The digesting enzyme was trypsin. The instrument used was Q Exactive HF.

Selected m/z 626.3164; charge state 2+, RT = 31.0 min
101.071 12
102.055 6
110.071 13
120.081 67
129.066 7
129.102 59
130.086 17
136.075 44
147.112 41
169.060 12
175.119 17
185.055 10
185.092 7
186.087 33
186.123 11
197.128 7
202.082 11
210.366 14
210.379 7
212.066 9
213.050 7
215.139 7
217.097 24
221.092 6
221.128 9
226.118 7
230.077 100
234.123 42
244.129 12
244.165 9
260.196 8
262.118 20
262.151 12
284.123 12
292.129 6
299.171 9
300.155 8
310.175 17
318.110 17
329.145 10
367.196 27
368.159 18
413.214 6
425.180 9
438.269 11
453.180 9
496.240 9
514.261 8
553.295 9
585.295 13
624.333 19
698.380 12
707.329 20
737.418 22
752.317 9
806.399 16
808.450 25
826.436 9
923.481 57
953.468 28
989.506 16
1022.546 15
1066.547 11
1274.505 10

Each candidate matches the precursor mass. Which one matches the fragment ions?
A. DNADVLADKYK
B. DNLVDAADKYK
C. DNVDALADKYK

Result: C, DNVDALADKYK. b and y ions matched: 8 for A, 7 for B and 11 for C.

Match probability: 99%
Matched peaks: y(1) at 147.112 | y(2) at 310.175 | y(3) at 438.269 | y(4) at 553.295 | y(5) at 624.333 | y(6) at 737.418 | y(7) at 808.450 | y(8) at 923.481 | y(9) at 1022.546 | b(2) at 230.077 | b(3) at 329.145 | y(1)-H2O at 129.102 | y(1)-NH3 at 130.086 | b(2)-H2O at 212.066 | b(2)-NH3 at 213.050 | a(2) at 202.082 | DAL internal at 300.155 | imm. Y at 136.075